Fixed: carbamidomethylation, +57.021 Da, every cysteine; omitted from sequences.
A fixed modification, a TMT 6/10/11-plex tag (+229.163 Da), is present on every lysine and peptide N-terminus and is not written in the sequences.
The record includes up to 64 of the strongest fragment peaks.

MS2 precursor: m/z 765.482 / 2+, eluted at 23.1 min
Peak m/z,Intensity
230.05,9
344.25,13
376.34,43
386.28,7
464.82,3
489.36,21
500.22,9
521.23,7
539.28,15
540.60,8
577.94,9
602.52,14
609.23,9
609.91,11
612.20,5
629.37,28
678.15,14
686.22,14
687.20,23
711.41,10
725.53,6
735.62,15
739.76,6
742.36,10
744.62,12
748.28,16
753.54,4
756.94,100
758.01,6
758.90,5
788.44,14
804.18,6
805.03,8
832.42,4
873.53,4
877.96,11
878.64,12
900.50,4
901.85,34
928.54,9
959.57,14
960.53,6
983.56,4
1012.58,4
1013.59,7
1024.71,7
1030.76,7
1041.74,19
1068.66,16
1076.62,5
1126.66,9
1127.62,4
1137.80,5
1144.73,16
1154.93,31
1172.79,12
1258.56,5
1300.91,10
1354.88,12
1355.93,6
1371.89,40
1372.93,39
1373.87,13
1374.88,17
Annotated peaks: 376.34 = y1, 489.36 = y2, 602.52 = y3, 788.44 = y4, 901.85 = y5, 1030.76 = y6, 1144.73 = y7, 386.28 = b1, 500.22 = b2, 629.37 = b3, 742.36 = b4, 928.54 = b5, 1041.74 = b6, 1154.93 = b7, 577.94 = b7 2+, 1012.58 = y6-H2O, 612.20 = b3-NH3, 725.53 = b4-NH3, 1024.71 = b6-NH3, 1137.80 = b7-NH3, 900.50 = a5, 1126.66 = y7-H2O or a7, 756.94 = prec-H2O 2+
Likeliest peptide: RNEIWLLK, probability 99%
Chemical formula: C66[13C]8H122N16[15N]2O16 | Theoretical neutral mass: 1528.9495 Da | Matched intensity: 48% | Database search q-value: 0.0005 | Protein: Heme-binding protein 1 (HEBP1, Q9NRV9) | Organism: Homo sapiens | Observed mass: 1528.949 Da | Order taken from the database: none

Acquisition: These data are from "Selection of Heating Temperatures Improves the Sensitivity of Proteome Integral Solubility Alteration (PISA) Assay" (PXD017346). Taxonomy: Homo sapiens. The sample: material: cell line lysate. Cleavage enzyme: trypsin. Acquisition details: instrument Orbitrap Fusion, fragmentation CID. MS2 resolution: low (0.5 m/z tolerance).